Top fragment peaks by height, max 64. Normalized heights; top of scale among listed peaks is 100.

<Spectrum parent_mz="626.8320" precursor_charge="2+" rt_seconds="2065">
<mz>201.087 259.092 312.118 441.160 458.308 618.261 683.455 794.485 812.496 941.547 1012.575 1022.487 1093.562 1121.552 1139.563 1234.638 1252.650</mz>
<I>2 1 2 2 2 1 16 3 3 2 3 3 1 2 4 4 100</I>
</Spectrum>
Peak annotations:
ion	m/z
y4	458.31
y6	683.46
y7	812.50
y8	941.55
y9	1012.58
b3	312.12
b4	441.16
b9	1022.49
b10	1121.55
y7-H2O	794.49
a10	1093.56
precursor	1252.65
Proposed sequence: (pyro)-QEAEEPKARVL (0.99)
Molecular formula: C54H89N15O19
Calculated mass: 1251.6459 Da
Bonds covered: 7 of 10
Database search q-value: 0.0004
Protein: M-phase inducer phosphatase 2 (CDC25B, P30305)
Residues: 361-371
Organism: Homo sapiens
Measured neutral mass: 1251.649 Da
Residues the ladder does not order: Q1-E2, P6-K7, A8-R9

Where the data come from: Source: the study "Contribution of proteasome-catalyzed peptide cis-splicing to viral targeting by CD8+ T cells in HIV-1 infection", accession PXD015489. Origin (species): Homo sapiens. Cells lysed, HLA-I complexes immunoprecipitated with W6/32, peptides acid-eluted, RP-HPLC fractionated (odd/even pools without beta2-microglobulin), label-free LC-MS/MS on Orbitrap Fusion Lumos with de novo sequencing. The sample: strain: C8166; material: T cell line cells; treatment: HIV-1 IIIB infection; extract: HLA class I-bound peptides (W6/32 immunoprecipitation). These peptides were analyzed without prior protease digestion. What were the spectra measured on? Orbitrap Fusion Lumos.